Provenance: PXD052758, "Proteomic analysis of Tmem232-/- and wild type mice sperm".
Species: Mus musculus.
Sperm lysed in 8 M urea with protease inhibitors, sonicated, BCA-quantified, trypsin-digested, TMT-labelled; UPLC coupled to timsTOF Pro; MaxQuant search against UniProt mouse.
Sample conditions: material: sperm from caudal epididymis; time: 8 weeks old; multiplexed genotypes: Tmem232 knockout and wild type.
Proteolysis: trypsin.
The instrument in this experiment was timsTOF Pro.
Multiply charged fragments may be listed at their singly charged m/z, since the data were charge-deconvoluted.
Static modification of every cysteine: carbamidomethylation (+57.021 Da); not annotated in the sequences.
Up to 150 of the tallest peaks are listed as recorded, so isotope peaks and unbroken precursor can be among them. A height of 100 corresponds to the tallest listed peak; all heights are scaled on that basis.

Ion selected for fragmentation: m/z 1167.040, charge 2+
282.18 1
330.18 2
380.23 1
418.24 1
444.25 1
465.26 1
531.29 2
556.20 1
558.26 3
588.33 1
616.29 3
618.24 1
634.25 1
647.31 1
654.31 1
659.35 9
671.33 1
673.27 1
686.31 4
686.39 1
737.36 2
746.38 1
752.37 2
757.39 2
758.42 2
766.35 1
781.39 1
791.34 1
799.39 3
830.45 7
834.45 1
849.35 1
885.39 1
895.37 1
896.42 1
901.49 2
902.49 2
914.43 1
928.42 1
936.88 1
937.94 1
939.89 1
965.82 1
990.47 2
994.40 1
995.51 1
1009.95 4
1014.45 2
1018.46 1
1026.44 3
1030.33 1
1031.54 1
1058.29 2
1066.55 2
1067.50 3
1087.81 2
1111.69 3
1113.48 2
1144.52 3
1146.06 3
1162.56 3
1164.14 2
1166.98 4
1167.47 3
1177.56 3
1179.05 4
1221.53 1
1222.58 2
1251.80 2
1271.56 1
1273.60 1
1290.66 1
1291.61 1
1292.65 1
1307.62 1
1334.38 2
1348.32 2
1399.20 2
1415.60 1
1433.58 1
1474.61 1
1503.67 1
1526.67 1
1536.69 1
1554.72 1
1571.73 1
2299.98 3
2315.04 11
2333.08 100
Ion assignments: y4 at 531.29 | b5 at 558.26 | y5 at 659.35 | b6 at 686.31 | b7-H2O at 781.39 | b7 at 799.39 | y6 at 830.45 | b8-H2O at 896.42 | y7 at 901.49 | y7 isotope at 902.49 | b8 at 914.43 | y16^2 at 1009.95 | b9-NH3 at 1026.44 | y9-NH3 at 1144.52 | y10-NH3 at 1273.60 | precursor at 2333.08
Potential peptides:
1. NSLQDQLDEEMEAK[+43.0058]QNLER [weak, 40%]
2. another sequence or form [weak, 60%]
Observed mass: 2332.065 Da